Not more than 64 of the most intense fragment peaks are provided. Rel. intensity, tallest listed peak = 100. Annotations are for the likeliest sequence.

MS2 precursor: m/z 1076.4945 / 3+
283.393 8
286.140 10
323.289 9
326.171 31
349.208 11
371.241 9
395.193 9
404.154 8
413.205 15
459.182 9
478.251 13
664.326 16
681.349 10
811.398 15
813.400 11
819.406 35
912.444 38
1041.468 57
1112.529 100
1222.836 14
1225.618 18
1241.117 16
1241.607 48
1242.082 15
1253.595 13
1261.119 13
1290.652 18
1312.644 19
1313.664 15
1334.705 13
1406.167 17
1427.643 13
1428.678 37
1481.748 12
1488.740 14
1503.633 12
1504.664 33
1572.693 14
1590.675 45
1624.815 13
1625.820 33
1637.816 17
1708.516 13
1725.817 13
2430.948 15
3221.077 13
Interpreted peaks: 349.208 y3 | 478.251 y4 | 664.326 y5 | 811.398 y6 | 912.444 y7 | 1112.529 y9 | 1225.618 y10 | 1312.644 y11 | 1637.816 y14 | 819.406 y14++ | 1242.082 y22++ | 1503.633 b15 | 1590.675 b16 | 1041.468 b11-H2O | 326.171 int PLD | 413.205 int SPLD
Peptide call: GAISTDAEGKEEEGESPLDSLAETFWETTK (probable, 90%)
Elemental formula: C138H211N33O56; Monoisotopic mass: 3226.4677 Da; Error: -1.9 ppm; Protein's organism: Homo sapiens; Observed mass: 3226.462 Da; Order not fixed by the main ion series: G1-E8, G9-E15, P17-D19, A22-E23, T28-K30

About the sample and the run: The sample material stems from Homo sapiens. Experimental condition: run type: fraction series; strain: Hep3B; material: cells; health: hepatocellular carcinoma; method: Q Exactive, data-dependent LC-MS/MS; fraction: fraction 4. How were the ions fragmented? By HCD.